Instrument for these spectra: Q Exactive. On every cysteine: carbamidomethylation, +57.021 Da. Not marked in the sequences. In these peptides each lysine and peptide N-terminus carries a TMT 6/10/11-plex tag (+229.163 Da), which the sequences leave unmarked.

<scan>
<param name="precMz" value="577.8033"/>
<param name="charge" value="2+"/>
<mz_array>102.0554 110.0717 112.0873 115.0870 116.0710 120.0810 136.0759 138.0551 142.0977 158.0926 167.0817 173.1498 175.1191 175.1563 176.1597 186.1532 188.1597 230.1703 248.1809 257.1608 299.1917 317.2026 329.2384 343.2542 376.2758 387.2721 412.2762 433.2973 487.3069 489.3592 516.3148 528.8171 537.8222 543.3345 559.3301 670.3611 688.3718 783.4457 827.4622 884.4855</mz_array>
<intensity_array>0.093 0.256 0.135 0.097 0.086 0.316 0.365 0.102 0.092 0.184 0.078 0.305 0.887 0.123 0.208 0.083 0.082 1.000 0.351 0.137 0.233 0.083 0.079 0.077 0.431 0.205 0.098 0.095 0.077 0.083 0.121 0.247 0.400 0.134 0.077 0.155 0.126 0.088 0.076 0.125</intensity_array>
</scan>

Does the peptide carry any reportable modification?
Yes, record phosphorylation on S1.

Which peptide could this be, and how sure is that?
S[Phospho]IEEIVR, confident

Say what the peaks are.
175.1191 -> y1, 387.2721 -> y3, 516.3148 -> y4, 158.0926 -> y1-NH3, 257.1608 -> y2-NH3, 412.2762 -> b2-H3PO4, 670.3611 -> b4-H3PO4, 783.4457 -> b5-H3PO4, 528.8171 -> precursor-H3PO4 2+, 102.0554 -> immonium E, 112.0873 -> immonium R-NH3, 230.1703 -> whole tag

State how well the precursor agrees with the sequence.
Calc. m/z 577.8046, error -2.3 ppm.

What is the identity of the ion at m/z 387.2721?
m/z 387.2721, ion y3, the last 3 residues (IVR), charge 1+.

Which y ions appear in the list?
y1, y3 and y4.